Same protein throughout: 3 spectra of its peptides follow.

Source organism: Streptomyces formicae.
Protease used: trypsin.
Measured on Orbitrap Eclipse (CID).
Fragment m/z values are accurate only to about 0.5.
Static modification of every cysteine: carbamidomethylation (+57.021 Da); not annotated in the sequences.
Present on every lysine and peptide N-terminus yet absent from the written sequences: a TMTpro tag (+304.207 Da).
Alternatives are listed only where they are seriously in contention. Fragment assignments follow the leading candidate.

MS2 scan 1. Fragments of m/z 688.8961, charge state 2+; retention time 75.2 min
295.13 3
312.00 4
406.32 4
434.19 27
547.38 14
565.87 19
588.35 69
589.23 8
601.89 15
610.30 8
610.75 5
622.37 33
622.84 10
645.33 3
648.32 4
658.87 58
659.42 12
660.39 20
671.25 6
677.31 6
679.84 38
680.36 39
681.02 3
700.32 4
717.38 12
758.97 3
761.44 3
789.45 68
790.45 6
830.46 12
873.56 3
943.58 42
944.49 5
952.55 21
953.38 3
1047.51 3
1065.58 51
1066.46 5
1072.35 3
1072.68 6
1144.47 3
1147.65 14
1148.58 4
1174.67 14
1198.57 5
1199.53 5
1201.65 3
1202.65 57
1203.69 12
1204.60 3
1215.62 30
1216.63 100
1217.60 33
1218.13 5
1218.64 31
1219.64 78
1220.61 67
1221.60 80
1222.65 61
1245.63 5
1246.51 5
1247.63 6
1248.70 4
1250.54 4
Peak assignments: y2-NH3 = 295.13, a1 = 406.32, b1 = 434.19, b2 = 547.38, y4 = 588.35, y4 isotope = 589.23, b7++ = 601.89, b3 = 660.39, precursor-H2O++ = 680.36, y5-NH3 = 700.32, y5 = 717.38, a4 = 761.44, b4 = 789.45, b4 isotope = 790.45, y6 = 830.46, y7 = 943.58, y7 isotope = 944.49, b5 = 952.55, b5 isotope = 953.38, b6-H2O = 1047.51, b6 = 1065.58, b6 isotope = 1066.46, a7 = 1174.67, b7 = 1202.65, b7 isotope = 1203.69
Hits: {"ELLEYLHR": "99%"}

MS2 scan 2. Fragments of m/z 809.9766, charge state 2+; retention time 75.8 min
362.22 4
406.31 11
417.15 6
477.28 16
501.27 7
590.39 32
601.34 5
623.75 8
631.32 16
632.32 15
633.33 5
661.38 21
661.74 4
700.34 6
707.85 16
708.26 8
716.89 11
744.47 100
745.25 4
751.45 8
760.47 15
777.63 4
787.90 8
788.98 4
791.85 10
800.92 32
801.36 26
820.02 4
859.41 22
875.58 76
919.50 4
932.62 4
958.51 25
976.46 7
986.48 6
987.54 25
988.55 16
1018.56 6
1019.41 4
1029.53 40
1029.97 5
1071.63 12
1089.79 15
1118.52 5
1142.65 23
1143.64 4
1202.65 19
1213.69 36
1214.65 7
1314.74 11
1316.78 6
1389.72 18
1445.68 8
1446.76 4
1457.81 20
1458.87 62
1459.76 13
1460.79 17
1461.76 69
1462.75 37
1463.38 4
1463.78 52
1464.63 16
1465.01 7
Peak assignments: b1 = 406.31, y3 = 417.15, b2 = 477.28, b3 = 590.39, b4 = 661.38, y6 = 744.47, b5 = 760.47, precursor-H2O++ = 800.92, y7 = 859.41, b6 = 875.58, y8 = 958.51, b7 = 976.46, y9 = 1029.53, b8-H2O = 1071.63, y10 = 1142.65, y10 isotope = 1143.64, b9 = 1202.65, y11 = 1213.69, y11 isotope = 1214.65, b10 = 1316.78
Hits: {"TALAVDTIINQR": "99%"}

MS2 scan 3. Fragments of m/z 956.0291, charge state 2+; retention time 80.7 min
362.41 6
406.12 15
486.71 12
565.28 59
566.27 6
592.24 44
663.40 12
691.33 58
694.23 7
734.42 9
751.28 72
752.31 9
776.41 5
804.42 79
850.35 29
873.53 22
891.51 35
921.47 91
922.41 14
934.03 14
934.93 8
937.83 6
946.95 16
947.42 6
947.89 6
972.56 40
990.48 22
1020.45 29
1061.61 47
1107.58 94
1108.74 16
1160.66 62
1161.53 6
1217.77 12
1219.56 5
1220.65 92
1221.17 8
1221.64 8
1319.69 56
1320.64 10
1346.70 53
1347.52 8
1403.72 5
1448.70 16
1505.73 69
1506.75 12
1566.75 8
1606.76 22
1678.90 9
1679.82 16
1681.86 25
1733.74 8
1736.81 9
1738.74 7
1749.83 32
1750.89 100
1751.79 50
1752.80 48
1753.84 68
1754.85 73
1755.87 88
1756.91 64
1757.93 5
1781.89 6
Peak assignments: b1 = 406.12, y5 = 565.28, y5 isotope = 566.27, b3 = 592.24, a4 = 663.40, b4 = 691.33, y6 = 694.23, y7 = 751.28, y7 isotope = 752.31, a5 = 776.41, b5 = 804.42, y8 = 850.35, b6-H2O = 873.53, b6 = 891.51, y9 = 921.47, y9 isotope = 922.41, precursor-H2O++ = 946.95, b7-H2O = 972.56, b7 = 990.48, y10 = 1020.45, b8 = 1061.61, y11 = 1107.58, y11 isotope = 1108.74, b9 = 1160.66, b9 isotope = 1161.53, b10 = 1217.77, y12 = 1220.65, y13 = 1319.69, y13 isotope = 1320.64, b11 = 1346.70, b11 isotope = 1347.52, b12 = 1403.72, y14 = 1448.70, y15 = 1505.73, y15 isotope = 1506.75, b13 = 1566.75, b14 = 1679.82, b15 = 1736.81
Hits: {"TGEVLSVAVGEGYLGR": "99%"}

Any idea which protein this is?
ATP synthase subunit alpha (atpA, A0ABY3WLA3).

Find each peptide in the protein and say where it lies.
TGEVLSVAVGEGYLGR (95-110), TALAVDTIINQR (180-191), ELLEYLHR (471-478).

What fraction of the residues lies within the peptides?
Of 532 residues, they cover 36 (7%).